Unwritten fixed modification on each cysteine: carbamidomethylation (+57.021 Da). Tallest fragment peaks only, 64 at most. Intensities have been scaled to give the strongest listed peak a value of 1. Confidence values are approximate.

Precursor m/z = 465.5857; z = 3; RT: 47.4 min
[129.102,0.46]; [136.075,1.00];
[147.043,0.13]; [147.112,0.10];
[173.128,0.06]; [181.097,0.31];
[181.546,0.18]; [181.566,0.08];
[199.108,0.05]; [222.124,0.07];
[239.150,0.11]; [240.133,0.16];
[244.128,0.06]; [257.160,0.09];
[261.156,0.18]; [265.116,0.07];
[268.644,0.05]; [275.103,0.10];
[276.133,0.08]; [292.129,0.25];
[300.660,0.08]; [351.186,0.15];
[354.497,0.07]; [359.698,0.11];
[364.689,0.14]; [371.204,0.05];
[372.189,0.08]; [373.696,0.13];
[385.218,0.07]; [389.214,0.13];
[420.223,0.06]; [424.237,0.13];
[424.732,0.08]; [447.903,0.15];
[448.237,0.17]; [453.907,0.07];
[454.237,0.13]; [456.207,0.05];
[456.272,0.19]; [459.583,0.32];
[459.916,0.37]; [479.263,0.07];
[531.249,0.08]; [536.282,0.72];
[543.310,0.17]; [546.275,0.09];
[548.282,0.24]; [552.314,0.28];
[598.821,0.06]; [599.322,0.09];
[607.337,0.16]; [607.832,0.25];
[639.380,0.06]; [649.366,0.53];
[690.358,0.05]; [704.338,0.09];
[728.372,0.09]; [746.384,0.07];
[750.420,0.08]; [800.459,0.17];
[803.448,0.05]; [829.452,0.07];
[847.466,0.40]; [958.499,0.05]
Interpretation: YQKQPTIFQNK (high)
Mods: none
Calculated monoisotopic mass: 1393.7354 Da
Intensity explained: 72%
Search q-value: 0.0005
Source protein: Small ribosomal subunit protein uS17 (Rps11, P62281)
Protein's organism: Mus musculus
Measured neutral mass: 1393.735 Da
Peptide ends: one end was not made by the enzyme
Interpreted peaks: 147.112 y1, 261.156 y2, 389.214 y3, 536.282 y4, 268.644 y4(2+), 649.366 y5, 750.420 y6, 847.466 y7, 424.237 y7(2+), 552.314 y9(2+), 292.129 b2, 420.223 b3, 548.282 b4, 746.384 b6, 373.696 b6(2+), 129.102 y1-H2O, 244.128 y2-NH3, 371.204 y3-H2O, 372.189 y3-NH3, 829.452 y7-H2O, 958.499 y8-NH3, 479.263 y8-H2O(2+), 543.310 y9-H2O(2+), 607.337 y10-H2O(2+), 607.832 y10-NH3(2+), 275.103 b2-NH3, 728.372 b6-H2O, 364.689 b6-H2O(2+), 459.583 precursor-H2O(3+), 181.097 int(PT-H2O), 199.108 int(PT), 257.160 int(QK), 276.133 int(FQ), 385.218 int(QKQ), 136.075 imm(Y), 459.916 precursor-H2O(3+) isotope

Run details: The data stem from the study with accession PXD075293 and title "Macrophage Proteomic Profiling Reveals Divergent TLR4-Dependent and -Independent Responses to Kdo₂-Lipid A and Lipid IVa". Derived from Mus musculus. Immortalized mouse bone-marrow-derived macrophages were stimulated with hexa-acylated Kdo2-lipid A or tetra-acylated lipid IVa extracellularly, by transfection, or by Pam3CSK4 priming followed by transfection (non-canonical inflammasome stimulation), and profiled by label-free proteomics. These runs are a pilot comparing acyloxyacyl hydrolase (AOAH) knockout and wild-type macrophages under double stimulation with Kdo2-lipid A. The sample: strain: immortalized bone-marrow-derived macrophages (iBMDM); material: cells; genotype: AOAH knockout; treatment: Pam3CSK4 priming then transfected Kdo2-lipid A (double stimulation); time: 6 h priming then 24 h transfection. Enzyme used for proteolysis: trypsin. For these measurements the instrument was LTQ Orbitrap Elite and fragmentation was done by HCD.